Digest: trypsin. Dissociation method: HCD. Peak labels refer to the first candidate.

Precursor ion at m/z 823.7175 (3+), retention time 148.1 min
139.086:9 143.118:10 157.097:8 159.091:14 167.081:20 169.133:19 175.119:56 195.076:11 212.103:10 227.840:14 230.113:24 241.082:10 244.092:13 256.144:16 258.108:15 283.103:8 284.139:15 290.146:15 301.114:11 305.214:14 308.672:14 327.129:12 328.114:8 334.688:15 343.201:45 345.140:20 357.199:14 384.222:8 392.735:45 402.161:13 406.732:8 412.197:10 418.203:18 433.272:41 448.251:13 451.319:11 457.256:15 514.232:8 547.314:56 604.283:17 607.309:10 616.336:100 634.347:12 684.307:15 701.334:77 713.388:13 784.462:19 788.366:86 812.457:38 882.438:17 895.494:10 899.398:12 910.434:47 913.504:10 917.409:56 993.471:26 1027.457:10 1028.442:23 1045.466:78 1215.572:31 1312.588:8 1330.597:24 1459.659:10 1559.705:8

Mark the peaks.
159.09 is W immonium, 175.12 is y1, 212.10 is int(TQ-H2O), 230.11 is int(TQ), 244.09 is int(QD), 256.14 is int(PW-CO), 258.11 is int(QE), 284.14 is int(PW), 290.15 is y2, 301.11 is int(QDG), 305.21 is cleaved tag, 327.13 is int(TQD-H2O), 345.14 is int(TQD), 402.16 is int(TQDG), 412.20 is int(PWQ), 418.20 is y3, 433.27 is b1, 514.23 is y8-H2O++, 547.31 is b2, 604.28 is y4, 616.34 is b3-H3PO4, 684.31 is y5-NH3, 701.33 is y5, 713.39 is b4-H3PO4, 788.37 is y6, 812.46 is b5-H3PO4, 882.44 is a5, 899.40 is y7-H2O, 910.43 is b5, 913.50 is b6-H3PO4, 917.41 is y7, 993.47 is b6-H2O, 1027.46 is y8-H2O, 1028.44 is y8-NH3, 1045.47 is y8, 1215.57 is y10, 1312.59 is y11-H2O, 1330.60 is y11, 1559.71 is y13

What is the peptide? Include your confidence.
* (+304.21)-QNS(+79.97)PVTQDGIQESPWQDR [high, 99%]